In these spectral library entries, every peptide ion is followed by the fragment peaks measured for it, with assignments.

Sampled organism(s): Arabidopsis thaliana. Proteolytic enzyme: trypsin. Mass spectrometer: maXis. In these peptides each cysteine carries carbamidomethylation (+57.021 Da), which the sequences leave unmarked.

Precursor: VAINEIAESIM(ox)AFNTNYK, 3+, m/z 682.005
244.095 24,
262.118 49 "FN internal",
316.150 33,
318.186 12,
349.151 42,
357.175 27 "INE internal",
424.219 16 "y3+",
428.214 19 "AINE internal",
470.257 22 "INEI internal",
470.731 15,
503.231 14,
510.255 15 "b5-NH3+",
524.264 19,
527.278 32 "b5+",
541.301 12,
548.236 12,
575.315 14,
618.246 16,
639.310 42 "y5+",
640.367 17 "b6+",
711.397 19 "b7+",
786.377 54 "y6+",
792.258 12,
796.375 18,
857.413 100 "y7+",
887.335 12,
899.482 13 "a9+",
905.365 25,
909.462 32 "b9-H2O+",
916.495 28,
927.489 14 "b9+",
940.451 27 "y8-CH4SO+",
1000.427 15,
1004.444 83 "y8+",
1018.434 17,
1022.545 15 "b10-H2O+",
1095.445 23,
1144.604 22,
1162.486 13,
1204.562 16 "y10+"
Probability correct: 99%

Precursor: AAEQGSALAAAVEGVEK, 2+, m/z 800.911
328.151 11,
375.228 13 "y3+",
410.204 14,
412.188 12,
432.243 19 "y4+",
472.273 12,
483.266 12,
485.281 22,
515.284 16,
523.289 16,
542.295 11,
543.276 12 "y5-H2O+",
561.285 15 "y5+",
597.272 15 "b7-H2O+",
615.276 19 "b7+",
660.352 16 "y6+",
668.297 11,
671.329 14,
727.853 14,
731.392 20 "y7+",
782.371 13 "b9-NH3+",
783.419 15,
803.423 100,
803.498 21,
803.911 12,
804.462 26,
805.431 40,
854.421 18,
857.397 16,
857.466 17,
873.467 77 "y9+",
932.431 21,
986.554 35 "y10+",
1015.462 11,
1057.584 32 "y11+",
1079.467 16,
1183.638 12 "y13-H2O+",
1201.641 56 "y13+",
1329.696 12 "y14+",
1355.614 16
Probability correct: 99%